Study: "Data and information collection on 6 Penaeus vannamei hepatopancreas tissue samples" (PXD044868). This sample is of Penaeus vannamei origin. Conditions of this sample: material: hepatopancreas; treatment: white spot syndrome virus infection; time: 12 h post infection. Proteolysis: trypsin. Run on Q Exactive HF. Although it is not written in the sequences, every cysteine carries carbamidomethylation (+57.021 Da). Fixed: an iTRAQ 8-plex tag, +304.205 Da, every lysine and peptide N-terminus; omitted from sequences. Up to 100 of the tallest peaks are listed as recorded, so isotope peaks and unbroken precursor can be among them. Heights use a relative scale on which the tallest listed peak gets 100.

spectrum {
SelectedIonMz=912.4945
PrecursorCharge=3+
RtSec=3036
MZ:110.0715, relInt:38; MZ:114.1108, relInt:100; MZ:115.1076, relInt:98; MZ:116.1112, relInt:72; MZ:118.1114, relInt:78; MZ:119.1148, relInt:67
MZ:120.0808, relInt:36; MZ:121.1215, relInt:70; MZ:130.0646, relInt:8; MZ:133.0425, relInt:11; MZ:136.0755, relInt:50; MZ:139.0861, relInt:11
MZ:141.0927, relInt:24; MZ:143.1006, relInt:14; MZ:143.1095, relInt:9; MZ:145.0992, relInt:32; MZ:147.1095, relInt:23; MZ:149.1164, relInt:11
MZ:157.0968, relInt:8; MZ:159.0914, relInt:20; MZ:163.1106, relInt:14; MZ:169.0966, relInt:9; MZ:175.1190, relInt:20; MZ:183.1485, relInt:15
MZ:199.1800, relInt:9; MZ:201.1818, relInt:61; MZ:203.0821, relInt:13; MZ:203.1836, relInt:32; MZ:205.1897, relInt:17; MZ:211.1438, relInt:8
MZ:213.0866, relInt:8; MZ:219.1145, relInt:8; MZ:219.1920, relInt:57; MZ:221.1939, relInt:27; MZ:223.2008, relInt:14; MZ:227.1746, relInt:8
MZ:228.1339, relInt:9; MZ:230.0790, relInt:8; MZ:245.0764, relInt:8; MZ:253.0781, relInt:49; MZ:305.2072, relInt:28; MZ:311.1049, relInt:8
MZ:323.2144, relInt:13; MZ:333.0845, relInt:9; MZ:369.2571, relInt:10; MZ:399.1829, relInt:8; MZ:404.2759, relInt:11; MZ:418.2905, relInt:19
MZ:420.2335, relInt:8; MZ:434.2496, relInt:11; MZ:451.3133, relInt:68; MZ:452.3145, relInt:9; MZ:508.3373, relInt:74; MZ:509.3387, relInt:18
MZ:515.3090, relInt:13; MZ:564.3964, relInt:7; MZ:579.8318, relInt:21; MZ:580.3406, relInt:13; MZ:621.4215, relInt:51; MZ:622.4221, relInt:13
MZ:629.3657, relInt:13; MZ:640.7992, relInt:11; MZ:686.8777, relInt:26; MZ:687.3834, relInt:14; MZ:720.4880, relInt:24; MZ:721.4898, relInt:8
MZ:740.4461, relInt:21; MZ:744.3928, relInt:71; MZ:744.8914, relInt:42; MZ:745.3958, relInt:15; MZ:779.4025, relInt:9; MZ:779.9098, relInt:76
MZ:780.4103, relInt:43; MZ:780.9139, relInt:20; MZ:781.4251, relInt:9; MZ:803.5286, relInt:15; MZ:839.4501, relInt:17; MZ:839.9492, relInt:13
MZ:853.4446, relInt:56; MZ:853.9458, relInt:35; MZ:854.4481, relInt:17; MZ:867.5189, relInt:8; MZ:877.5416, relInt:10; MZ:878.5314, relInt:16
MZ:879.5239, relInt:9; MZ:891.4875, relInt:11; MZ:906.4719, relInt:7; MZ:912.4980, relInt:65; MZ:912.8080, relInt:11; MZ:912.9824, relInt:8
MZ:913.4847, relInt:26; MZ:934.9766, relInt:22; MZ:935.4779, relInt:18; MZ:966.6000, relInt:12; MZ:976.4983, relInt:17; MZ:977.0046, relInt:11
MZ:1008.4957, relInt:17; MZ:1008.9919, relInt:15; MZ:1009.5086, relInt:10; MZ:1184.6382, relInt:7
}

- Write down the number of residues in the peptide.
  A total of 15 residues.

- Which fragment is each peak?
  * 114.11 = reporter
* 115.11 = reporter
* 116.11 = reporter
* 118.11 = reporter
* 119.11 = reporter
* 121.12 = reporter
* 136.08 = Imm-Y
* 369.26 = b1^2
* 451.31 = y1
* 452.31 = y1 isotope
* 508.34 = y2
* 509.34 = y2 isotope
* 515.31 = b3^2
* 579.83 = b4^2
* 621.42 = y3
* 622.42 = y3 isotope
* 629.37 = b5^2
* 686.88 = b6^2
* 687.38 = b6^2 isotope
* 720.49 = y4
* 721.49 = y4 isotope
* 744.39 = b7^2
* 744.89 = b7^2 isotope
* 745.40 = b7^2 2nd isotope
* 779.91 = b8^2
* 780.41 = b8^2 isotope
* 780.91 = b8^2 2nd isotope
* 803.53 = y5-CH4SO
* 853.44 = b9^2
* 853.95 = b9^2 isotope
* 854.45 = b9^2 2nd isotope
* 867.52 = y5
* 934.98 = b10^2
* 935.48 = b10^2 isotope
* 1008.50 = b11^2
* 1008.99 = b11^2 isotope

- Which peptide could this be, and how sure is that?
  KYEEVDDAFYM(+15.99)VIGK [0.99]

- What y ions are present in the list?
  y1, y2, y3, y4 and y5.

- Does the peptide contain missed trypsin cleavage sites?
  After K1; 1 in total.

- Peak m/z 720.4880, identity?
  mz=720.4880; ion=y4; description=the last 4 residues (VIGK), charge 1+

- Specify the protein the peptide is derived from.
  Translationally-controlled tumor protein homolog (C7M84_017393, A0A3R7SKF0), residues 54 to 68 (not unique: other genes encoding it, 1).